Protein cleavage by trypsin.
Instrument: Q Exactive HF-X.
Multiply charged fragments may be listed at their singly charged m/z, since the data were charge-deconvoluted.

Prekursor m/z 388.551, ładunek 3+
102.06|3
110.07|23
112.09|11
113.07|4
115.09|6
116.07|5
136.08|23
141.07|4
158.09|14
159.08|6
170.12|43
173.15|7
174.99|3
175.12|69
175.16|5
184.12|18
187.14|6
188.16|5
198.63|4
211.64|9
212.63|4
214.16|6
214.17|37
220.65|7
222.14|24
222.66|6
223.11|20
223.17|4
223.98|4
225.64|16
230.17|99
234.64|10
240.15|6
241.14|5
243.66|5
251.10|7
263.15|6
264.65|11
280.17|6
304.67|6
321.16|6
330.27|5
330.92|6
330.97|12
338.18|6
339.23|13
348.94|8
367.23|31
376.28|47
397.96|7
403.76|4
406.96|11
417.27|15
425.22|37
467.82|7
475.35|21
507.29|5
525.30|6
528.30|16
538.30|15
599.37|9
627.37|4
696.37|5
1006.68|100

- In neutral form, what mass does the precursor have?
  1162.631 Da, calculated as (m/z − 1.00728) × 3.

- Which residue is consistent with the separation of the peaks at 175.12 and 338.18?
  The residue mass of tyrosine (Y) is 163.06, which matches the gap of 163.06.

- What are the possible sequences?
  [+229.1629]-HTGTISYR
Confidence: firm

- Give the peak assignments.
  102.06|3 [n/a]
110.07|23 [imm. H]
112.09|11 [imm. R-NH3]
113.07|4 [n/a]
115.09|6 [n/a]
116.07|5 [n/a]
136.08|23 [imm. Y]
141.07|4 [n/a]
158.09|14 [y1-NH3]
159.08|6 [n/a]
170.12|43 [n/a]
173.15|7 [n/a]
174.99|3 [n/a]
175.12|69 [y1]
175.16|5 [n/a]
184.12|18 [b1++]
187.14|6 [n/a]
188.16|5 [n/a]
198.63|4 [n/a]
211.64|9 [n/a]
212.63|4 [n/a]
214.16|6 [n/a]
214.17|37 [n/a]
220.65|7 [n/a]
222.14|24 [n/a]
222.66|6 [n/a]
223.11|20 [n/a]
223.17|4 [n/a]
223.98|4 [n/a]
225.64|16 [b2-H2O++]
230.17|99 [intact tag]
234.64|10 [b2++]
240.15|6 [n/a]
241.14|5 [n/a]
243.66|5 [n/a]
251.10|7 [n/a]
263.15|6 [b3++]
264.65|11 [n/a]
280.17|6 [n/a]
304.67|6 [b4-H2O++]
321.16|6 [y2-NH3]
330.27|5 [n/a]
330.92|6 [n/a]
330.97|12 [n/a]
338.18|6 [y2]
339.23|13 [a1]
348.94|8 [n/a]
367.23|31 [b1]
376.28|47 [n/a]
397.96|7 [n/a]
403.76|4 [n/a]
406.96|11 [n/a]
417.27|15 [n/a]
425.22|37 [y3]
467.82|7 [n/a]
475.35|21 [n/a]
507.29|5 [b3-H2O]
525.30|6 [b3]
528.30|16 [n/a]
538.30|15 [y4]
599.37|9 [n/a]
627.37|4 [n/a]
696.37|5 [y6]
1006.68|100 [n/a]

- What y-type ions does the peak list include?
  y1, y2, y3, y4 and y6.

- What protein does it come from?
  Prolow-density lipoprotein receptor-related protein 1 (LRP1, Q07954), residues 3920 to 3927.

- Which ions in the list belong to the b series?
  b1, b2 and b3.